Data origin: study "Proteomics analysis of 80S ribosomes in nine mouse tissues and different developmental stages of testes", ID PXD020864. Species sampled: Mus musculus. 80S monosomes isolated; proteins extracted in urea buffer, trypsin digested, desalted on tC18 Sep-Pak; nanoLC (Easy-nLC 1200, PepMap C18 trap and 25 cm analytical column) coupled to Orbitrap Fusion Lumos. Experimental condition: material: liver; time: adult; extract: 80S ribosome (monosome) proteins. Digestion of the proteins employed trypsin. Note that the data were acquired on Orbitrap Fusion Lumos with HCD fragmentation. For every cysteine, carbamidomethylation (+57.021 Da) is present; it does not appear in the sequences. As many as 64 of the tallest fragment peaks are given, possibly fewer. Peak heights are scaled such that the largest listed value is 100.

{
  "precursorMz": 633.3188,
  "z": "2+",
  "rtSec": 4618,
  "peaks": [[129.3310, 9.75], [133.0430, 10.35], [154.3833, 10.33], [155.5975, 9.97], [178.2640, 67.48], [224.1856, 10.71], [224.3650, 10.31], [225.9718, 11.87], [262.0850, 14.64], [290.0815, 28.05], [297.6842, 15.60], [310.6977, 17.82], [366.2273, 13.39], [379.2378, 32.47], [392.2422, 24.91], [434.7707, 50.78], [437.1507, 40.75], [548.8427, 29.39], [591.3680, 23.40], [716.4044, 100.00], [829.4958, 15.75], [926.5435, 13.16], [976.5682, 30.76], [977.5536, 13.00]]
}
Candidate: CEFLPFLSPR
Posterior probability: 90%
PTMs: only the fixed ones; Elemental formula: C59H88N14O15S; Error: -3.5 ppm; Cleavages seen: 3 of 9; Protein: Dihydropyrimidine dehydrogenase [NADP(+)] (Dpyd, Q8CHR6); Position in protein: 385-394; Taxon: Mus musculus; Observed mass: 1264.623 Da; Order not shown by the fragments: C1-E2, P5-R10
Peak labels: 716.4044 -> y6 | 437.1507 -> b3 | 976.5682 -> y8 | 290.0815 -> b2 | 829.4958 -> y7 | 262.0850 -> a2 | 133.0430 -> a1